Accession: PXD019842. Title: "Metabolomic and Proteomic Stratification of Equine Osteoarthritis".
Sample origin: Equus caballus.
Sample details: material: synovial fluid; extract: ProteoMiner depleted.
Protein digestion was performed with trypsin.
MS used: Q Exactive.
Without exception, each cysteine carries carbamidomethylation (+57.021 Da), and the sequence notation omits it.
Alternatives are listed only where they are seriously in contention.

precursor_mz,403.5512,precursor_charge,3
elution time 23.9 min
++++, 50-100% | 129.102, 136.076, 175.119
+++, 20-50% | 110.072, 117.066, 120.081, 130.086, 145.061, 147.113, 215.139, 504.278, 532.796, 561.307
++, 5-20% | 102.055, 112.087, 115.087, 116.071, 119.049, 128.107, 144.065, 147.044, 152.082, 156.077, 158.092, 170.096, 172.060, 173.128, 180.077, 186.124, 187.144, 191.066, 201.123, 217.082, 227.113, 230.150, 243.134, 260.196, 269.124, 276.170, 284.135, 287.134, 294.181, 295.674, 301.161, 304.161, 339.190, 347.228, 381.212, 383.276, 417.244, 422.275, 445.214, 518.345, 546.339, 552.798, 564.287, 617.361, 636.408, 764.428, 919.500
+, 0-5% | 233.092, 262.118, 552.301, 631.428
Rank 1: SGGSRFLSIER (99%)
Modified residues: none | Chemical formula: C51H85N17O17 | Theoretical neutral mass: 1207.6309 Da | Explained intensity: 37% | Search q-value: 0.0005 | Taxon: Equus caballus | Neutral mass: 1207.632 Da
Ion assignments: imm(E) (102.055), imm(R-NH3) (112.087), a2 (117.066), imm(F) (120.081), b2 (145.061), y1-NH3 (158.092), y1 (175.119), y2-NH3 (287.134), GSR internal (301.161), y2 (304.161), y3 (417.244), b5 (445.214), y4 (504.278), y9++ (532.796), y10-H2O++ (552.301), y10-NH3++ (552.798), y10++ (561.307), y5 (617.361), y6 (764.428)